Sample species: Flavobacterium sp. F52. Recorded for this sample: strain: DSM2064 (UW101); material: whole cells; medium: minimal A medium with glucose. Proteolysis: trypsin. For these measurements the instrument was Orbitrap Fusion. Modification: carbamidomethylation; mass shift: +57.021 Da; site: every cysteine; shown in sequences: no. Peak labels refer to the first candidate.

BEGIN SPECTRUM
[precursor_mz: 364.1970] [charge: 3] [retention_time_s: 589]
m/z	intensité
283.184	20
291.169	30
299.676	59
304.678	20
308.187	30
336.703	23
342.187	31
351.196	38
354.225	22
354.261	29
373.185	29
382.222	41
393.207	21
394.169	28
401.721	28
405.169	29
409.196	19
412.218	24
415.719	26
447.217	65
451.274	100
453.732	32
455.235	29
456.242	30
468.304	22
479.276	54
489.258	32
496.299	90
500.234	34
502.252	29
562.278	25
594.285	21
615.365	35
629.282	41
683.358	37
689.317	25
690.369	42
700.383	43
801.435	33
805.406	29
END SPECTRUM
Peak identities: y9++ 453.732, y10++ 489.258, y6+ 562.278, y7+ 690.369, y8+ 805.406
Best hit: LATDKSDAAAK
Estimated confidence: high, 90%
Monoisotopic mass: 1089.5666 Da | Error: +2.4 ppm | Explained intensity: 11% | Backbone bonds with an ion: 5 of 10